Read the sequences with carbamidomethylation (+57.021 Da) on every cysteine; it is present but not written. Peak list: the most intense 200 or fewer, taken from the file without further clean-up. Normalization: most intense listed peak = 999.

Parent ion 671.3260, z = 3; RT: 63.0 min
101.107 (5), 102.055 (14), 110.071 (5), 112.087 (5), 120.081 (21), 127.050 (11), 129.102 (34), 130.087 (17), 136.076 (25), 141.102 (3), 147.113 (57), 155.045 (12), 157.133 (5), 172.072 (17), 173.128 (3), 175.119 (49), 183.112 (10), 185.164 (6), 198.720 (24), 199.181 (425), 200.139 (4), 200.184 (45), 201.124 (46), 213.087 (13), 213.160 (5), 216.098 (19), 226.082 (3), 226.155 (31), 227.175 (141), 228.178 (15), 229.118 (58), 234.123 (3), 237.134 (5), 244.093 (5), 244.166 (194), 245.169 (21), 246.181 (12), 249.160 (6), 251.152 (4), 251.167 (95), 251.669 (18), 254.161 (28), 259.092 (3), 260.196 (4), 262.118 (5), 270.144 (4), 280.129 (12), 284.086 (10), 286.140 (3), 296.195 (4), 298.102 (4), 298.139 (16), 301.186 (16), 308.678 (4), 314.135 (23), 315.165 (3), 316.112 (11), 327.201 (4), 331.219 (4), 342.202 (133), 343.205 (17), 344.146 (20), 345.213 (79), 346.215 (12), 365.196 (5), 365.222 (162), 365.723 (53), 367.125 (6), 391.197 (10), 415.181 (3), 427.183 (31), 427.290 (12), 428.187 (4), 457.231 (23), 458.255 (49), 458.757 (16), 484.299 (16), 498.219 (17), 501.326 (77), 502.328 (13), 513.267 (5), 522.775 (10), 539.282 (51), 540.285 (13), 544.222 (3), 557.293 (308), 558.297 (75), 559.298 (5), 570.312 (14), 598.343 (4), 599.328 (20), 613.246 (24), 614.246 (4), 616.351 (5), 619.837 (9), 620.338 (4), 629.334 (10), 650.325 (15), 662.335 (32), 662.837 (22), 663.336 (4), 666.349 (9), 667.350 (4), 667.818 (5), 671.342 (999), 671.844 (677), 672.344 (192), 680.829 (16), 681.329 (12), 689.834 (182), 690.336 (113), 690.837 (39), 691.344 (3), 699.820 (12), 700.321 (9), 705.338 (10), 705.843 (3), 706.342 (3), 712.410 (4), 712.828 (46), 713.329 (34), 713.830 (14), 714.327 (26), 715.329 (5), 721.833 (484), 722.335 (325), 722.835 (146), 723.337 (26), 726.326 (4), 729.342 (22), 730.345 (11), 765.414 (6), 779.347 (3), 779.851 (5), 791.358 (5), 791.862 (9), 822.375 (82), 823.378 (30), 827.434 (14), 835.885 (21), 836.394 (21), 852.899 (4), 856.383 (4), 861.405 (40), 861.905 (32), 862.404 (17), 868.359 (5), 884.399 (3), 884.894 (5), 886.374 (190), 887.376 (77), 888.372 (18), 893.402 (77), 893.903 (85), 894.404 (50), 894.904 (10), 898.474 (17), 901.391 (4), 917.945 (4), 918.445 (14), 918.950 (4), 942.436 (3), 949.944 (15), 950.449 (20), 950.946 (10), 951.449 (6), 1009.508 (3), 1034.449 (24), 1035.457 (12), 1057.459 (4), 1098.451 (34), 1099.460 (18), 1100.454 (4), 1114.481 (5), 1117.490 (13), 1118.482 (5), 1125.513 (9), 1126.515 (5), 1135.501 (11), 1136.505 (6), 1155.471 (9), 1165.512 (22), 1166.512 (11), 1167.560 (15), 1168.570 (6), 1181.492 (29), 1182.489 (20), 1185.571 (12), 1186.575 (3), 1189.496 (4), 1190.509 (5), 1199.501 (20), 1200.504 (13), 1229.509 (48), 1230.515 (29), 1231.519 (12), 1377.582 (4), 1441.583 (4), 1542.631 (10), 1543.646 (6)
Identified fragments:
721.833  y13 2+
199.181  a2
722.335  y13 2+ 13C
557.293  y5
244.166  y2
689.834  y13-CH4SO 2+
722.835  y13 2+ 13C2
227.175  b2
342.202  b3
690.336  y13-CH4SO 2+ 13C
893.903  y16 2+ 13C
345.213  y3
893.402  y16 2+
558.297  y5 13C
229.118  LD internal
147.113  y1
539.282  y5-H2O
894.404  y16 2+ 13C2
201.124  LD-CO internal
712.828  y13-H2O 2+
200.184  a2 13C
861.405  y16-CH4SO 2+
690.837  y13-CH4SO 2+ 13C2
713.329  y13-H2O 2+ 13C
129.102  y1-H2O
861.905  y16-CH4SO 2+ 13C
226.155  y2-H2O
254.161  PR internal
714.327  PRPTM(+15.99)D internal
723.337  y13 2+ 13C3
457.231  LDLD internal
314.135  PDT internal
729.342  y7
835.885  y15 2+
245.169  y2 13C
950.449  y17 2+ 13C
344.146  DLD internal
130.087  y1-NH3
862.404  y16-CH4SO 2+ 13C2
343.205  b3 13C
228.178  b2 13C
949.944  y17 2+
713.830  y13-H2O 2+ 13C2
570.312  b5
540.285  y5-H2O 13C
213.087  DP internal
346.215  y3 13C
730.345  y7 13C
894.904  y16 2+ 13C3
950.946  y17 2+ 13C2
1125.513  y11-CH4SO
951.449  y17 2+ 13C3
715.329  PRPTM(+15.99)D internal 13C
1126.515  y11-CH4SO 13C
1190.509  y11 13C
884.894  y16-H2O 2+ 13C
559.298  y5 13C2
112.087  immonium R-NH3
101.107  immonium K
779.851  y14 2+ 13C
1189.496  y11
270.144  y5-H2O 2+
327.201  y3-H2O
917.945  y17-CH4SO 2+
691.344  y13-CH4SO 2+ 13C3
884.399  y16-H2O 2+
779.347  y14 2+
Best match: LLDLDPRPTM(+15.99)DGDPDTPK 99%
Molecular formula: C85H138N22O32S
Calculated mass: 2010.9568 Da
Error: -0.3 ppm
Explained intensity: 49%
Backbone bonds with an ion: 11 of 17
Species: Homo sapiens
Residues the ladder does not order: P6-R7, P8-D11, G12-D13, P14-D15

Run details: Source organism: Homo sapiens. Conditions of this sample: material: saliva; clinical group: healthy; fraction: 3. The protease here was trypsin. Fragmentation mode: HCD.